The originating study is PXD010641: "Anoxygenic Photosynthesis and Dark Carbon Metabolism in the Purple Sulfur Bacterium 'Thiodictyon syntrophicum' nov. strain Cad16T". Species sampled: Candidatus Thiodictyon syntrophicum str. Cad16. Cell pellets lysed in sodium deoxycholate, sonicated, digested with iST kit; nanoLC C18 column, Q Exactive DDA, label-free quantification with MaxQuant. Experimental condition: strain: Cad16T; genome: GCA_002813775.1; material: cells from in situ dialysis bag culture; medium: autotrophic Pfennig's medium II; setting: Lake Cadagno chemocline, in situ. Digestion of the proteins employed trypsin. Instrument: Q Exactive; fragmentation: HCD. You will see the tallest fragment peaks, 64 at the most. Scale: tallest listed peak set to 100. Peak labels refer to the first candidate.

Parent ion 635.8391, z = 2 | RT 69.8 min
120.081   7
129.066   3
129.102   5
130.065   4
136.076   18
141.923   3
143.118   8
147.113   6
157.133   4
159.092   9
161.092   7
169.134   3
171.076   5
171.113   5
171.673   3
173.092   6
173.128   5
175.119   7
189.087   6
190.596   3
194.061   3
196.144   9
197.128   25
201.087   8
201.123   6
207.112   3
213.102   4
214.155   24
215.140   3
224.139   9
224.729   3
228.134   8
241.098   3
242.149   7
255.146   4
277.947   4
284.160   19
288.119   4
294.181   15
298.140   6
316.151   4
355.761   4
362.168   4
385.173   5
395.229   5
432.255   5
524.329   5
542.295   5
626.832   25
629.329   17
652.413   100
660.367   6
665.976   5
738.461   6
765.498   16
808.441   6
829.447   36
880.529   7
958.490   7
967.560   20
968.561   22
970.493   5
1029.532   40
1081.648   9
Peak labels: 120.081 (imm F); 129.102 (y1-H2O); 147.113 (y1); 214.155 (a2); 224.139 (b2-H2O); 242.149 (b2); 288.119 (int(AES)); 294.181 (y2); 395.229 (y3); 542.295 (y4); 626.832 (precursor-H2O 2+); 629.329 (y5); 829.447 (y7); 958.490 (y8); 1029.532 (y9)
Candidate peptides:
* QLAESLSFTFK	0.99
Chemical formula: C59H91N13O18
Precursor error: +2.5 ppm
Matched intensity: 33%
Cleavages seen: 8 of 10
Protein's organism: Candidatus Thiodictyon
Precursor neutral mass: 1269.664 Da
Residues whose order the peaks leave open: Q1-L2, S5-L6
Probable second peptide in the scan: TSLSDIPVLAPR (2+, m/z 634.87): 175.119 (y1); 189.087 (b2); 652.413 (y6); 765.498 (y7); 880.529 (y8); 967.560 (y9)